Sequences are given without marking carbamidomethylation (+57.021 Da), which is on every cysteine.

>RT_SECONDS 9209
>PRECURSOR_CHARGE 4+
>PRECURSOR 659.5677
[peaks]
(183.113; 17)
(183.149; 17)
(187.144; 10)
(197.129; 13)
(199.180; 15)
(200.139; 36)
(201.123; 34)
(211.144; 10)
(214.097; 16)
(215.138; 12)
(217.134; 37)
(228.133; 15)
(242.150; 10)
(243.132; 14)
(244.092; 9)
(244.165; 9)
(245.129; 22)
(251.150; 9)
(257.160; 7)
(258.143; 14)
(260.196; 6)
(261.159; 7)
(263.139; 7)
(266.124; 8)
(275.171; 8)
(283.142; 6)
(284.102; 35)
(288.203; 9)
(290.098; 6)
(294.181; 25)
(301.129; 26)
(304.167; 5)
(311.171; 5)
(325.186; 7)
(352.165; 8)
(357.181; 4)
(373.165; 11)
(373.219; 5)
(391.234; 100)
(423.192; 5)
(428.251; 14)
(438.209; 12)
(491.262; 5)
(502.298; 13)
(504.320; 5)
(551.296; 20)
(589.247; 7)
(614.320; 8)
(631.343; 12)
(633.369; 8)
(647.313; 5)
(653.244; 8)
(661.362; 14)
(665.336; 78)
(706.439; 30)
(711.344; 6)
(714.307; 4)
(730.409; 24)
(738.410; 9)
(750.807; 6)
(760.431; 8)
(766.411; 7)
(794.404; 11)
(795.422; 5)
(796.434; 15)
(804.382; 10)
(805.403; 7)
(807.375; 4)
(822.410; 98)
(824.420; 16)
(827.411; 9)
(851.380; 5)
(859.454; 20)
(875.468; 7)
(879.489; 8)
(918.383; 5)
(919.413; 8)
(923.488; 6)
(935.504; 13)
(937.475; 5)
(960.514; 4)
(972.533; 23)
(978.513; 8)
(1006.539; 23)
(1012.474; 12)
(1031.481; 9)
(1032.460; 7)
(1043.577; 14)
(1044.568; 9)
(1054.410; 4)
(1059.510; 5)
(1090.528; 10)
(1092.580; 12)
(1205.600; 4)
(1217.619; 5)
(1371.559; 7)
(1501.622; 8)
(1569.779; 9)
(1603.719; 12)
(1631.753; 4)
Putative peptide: SLWNISDSYSQHLNDHSFIPFK, probable, 90%
Error: -3.3 ppm; Bonds covered: 9 of 21; Taxon: Schistosoma mansoni; Measured neutral mass: 2634.242 Da; Residues the ladder does not order: S1-L2, W3-I5, S6-Y9, S10-H12, L13-D15, S17-F18, F21-K22
Identified fragments:
- b2-H2O, 183.113
- b2, 201.123
- y2, 294.181
- y3, 391.234
- y4, 504.320
- b5, 614.320
- y6, 738.410
- y7, 875.468
- y18-NH3^2+, 1059.510
- y10, 1217.619
- y13, 1569.779

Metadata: The sample comes from Schistosoma mansoni. Sample details: material: male posterior third (back end); time: adult, 45 days after mouse infection; sex: male. Cleaved with trypsin.